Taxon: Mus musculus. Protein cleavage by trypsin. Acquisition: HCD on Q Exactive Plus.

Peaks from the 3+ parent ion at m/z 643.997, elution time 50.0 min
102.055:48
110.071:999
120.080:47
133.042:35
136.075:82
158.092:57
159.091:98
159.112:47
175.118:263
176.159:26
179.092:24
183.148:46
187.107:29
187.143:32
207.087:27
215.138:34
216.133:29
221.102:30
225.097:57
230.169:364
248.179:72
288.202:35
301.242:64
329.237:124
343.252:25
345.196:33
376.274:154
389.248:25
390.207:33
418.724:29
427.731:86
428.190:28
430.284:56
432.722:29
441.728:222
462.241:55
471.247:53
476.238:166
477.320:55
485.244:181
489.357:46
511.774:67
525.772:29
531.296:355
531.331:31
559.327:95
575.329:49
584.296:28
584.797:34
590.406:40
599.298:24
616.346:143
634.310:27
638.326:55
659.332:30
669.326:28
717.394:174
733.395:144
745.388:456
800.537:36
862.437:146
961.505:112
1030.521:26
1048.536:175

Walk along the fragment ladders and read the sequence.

Taking the precursor at m/z 643.997 with its charge of 3+, we get a neutral mass of 1928.969 Da.

y fragments, read from the C-terminus, starting with one water and one proton (19.018):
y1 175.118: +156.100 = R
y2 288.202: +113.084 = L/I
y3 389.248: +101.046 = T
y4 575.329: +186.081 = W
y6 733.395: +158.066 = a gap, perhaps A + S, or G + T
y7 862.437: +129.042 = E
y8 961.505: +99.068 = V
y9 1048.536: +87.031 = S
Whole peptide (MH+) minus the last y ion: 881.44 = residues left unassigned

Reading the b ions from the N-terminus, with a proton (1.007) as the start:
b1 329.237: +328.230 = V with the terminal +229.16
b2 430.284: +101.047 = T
b3 559.327: +129.043 = E
b4 616.346: +57.019 = G
b5 745.388: +129.042 = E

Joining the ladders at b 745.388 and y 1048.536: 137.06 = H

Putting the steps together: (tmt)-VTEGEHSVE[158.066 Da]WTLR. This is not a full sequence. L is written for L/I.

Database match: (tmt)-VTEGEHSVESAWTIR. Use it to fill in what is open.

158.066: SA, 158.069 by calculation
Whole peptide: calculated 1928.979 Da, measured 1928.969.

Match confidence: 99%
Peak assignments: 110.071 is imm H | 745.388 is b5 | 230.169 is cleaved tag | 175.118 is y1 | 441.728 is b6++ | 485.244 is b7++ | 1048.536 is y9 | 717.394 is a5 | 476.238 is b7-H2O++ | 862.437 is y7 | 733.395 is y6 | 616.346 is b4 | 329.237 is b1 | 961.505 is y8 | 159.091 is imm W | 559.327 is b3 | 301.242 is a1 | 225.097 is HS internal | 158.092 is y1-NH3 | 430.284 is b2 | 638.326 is precursor-NH3+++ | 575.329 is y4 | 102.055 is imm E | 159.112 is SV-CO internal | 288.202 is y2 | 215.138 is TI internal | 584.797 is y10-H2O++ isotope | 187.143 is TI-CO internal | 531.331 is a3 | 432.722 is b6-H2O++ | 187.107 is SV internal | 525.772 is b8-H2O++ | 669.326 is b11-H2O++ | 584.296 is y10-H2O++ | 207.087 is HS-H2O internal | 1030.521 is y9-H2O | 389.248 is y3 | 599.298 is b9++